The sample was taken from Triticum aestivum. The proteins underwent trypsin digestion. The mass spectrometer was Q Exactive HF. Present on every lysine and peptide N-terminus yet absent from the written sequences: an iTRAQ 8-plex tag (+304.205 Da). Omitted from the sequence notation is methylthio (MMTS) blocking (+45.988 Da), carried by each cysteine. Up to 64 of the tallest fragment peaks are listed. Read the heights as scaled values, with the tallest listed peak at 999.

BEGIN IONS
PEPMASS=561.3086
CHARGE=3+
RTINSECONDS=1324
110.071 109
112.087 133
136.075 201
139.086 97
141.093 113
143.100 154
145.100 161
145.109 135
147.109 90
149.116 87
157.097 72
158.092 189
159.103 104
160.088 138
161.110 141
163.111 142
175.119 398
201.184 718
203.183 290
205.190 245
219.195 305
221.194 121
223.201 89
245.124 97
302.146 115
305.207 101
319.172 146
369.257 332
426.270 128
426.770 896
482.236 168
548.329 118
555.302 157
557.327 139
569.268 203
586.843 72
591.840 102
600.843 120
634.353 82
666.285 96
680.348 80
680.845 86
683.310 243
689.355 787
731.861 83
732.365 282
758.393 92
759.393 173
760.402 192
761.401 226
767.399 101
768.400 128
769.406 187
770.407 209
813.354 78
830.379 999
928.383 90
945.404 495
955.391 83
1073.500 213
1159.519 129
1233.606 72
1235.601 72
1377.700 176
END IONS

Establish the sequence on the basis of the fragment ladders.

At charge 3+, a precursor m/z of 561.3086 gives a neutral mass of 1680.904 Da.

y ladder from the C-terminus, baseline water + proton = 19.018:
y1 175.119: +156.101 = R
y3 319.172: +144.053 = a mass that would fit G + S
y4 482.236: +163.064 = Y
y5 569.268: +87.032 = S
y6 683.310: +114.042 = N
y7 830.379: +147.069 = F
y8 945.404: +115.025 = D
Whole peptide (MH+) minus the last y ion: 736.51 = K(+304.21) with the terminal +304.21

These steps get as far as KDFNSY(144.053 Da)R, leaving the gaps open.

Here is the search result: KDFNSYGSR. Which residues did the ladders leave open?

144.053 Da is GS, whose residues add up to 144.053.
Whole peptide: calculated 1680.904 Da, measured 1680.904.

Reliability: 0.99
Peaks accounted for: 830.379 y7, 426.770 b2++, 945.404 y8, 175.119 y1, 369.257 b1++, 683.310 y6, 569.268 y5, 136.075 imm. Y, 158.092 y1-NH3, 482.236 y4, 555.302 parent-H2O+++, 319.172 y3, 557.327 b4++, 160.088 y3++, 112.087 imm. R-NH3, 600.843 b5++, 548.329 b4-H2O++, 302.146 y3-NH3, 591.840 b5-H2O++, 245.124 y2-NH3, 666.285 y6-NH3, 928.383 y8-NH3, 813.354 y7-NH3